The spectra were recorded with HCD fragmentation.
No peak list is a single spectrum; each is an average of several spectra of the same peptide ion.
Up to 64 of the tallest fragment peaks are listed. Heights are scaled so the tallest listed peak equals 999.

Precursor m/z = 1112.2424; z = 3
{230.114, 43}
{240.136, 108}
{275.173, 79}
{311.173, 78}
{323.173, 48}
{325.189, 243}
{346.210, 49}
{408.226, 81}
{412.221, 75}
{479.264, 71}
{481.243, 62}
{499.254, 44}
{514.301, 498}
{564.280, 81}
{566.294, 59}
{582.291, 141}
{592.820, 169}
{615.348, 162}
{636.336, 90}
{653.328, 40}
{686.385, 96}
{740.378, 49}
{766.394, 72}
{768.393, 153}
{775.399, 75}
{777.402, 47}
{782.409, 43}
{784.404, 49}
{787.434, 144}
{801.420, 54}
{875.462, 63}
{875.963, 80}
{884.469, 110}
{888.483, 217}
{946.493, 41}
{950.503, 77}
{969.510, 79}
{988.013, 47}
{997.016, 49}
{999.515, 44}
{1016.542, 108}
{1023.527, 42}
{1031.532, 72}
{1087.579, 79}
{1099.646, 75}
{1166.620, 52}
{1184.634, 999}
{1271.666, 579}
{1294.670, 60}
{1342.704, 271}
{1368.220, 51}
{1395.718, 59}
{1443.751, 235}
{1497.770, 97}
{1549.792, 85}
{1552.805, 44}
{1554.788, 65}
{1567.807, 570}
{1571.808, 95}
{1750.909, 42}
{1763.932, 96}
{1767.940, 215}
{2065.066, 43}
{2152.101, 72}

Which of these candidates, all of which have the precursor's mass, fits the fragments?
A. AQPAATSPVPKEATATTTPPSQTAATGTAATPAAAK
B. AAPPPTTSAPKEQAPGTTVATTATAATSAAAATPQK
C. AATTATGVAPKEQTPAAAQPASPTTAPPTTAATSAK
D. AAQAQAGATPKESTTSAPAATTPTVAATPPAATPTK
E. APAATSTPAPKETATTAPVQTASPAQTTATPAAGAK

Answer: E

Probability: 0.99
Ion assignments:
275.173 → y3
346.210 → y4
514.301 → y6
615.348 → y7
686.385 → y8
787.434 → y9
888.483 → y10
1016.542 → y11
1087.579 → y12
1184.634 → y13
592.820 → y13++
1271.666 → y14
636.336 → y14++
1342.704 → y15
1443.751 → y16
1571.808 → y17
1767.940 → y19
884.469 → y19++
1368.220 → y29++
240.136 → b3
311.173 → b4
412.221 → b5
499.254 → b6
768.393 → b9
1294.670 → b14
1395.718 → b15
1567.807 → b17
784.404 → b17++
1763.932 → b19
946.493 → b20++
997.016 → b21++
999.515 → y11-NH3
1166.620 → y13-H2O
1554.788 → y17-NH3
777.402 → y17-H2O++
1750.909 → y19-NH3
875.462 → y19-H2O++
875.963 → y19-NH3++
481.243 → b6-H2O
582.291 → b7-H2O
740.378 → b16-NH3++
1549.792 → b17-H2O
775.399 → b17-H2O++
988.013 → b21-H2O++
1023.527 → b22-H2O++
230.114 → int(QT)
325.189 → int(PVQ)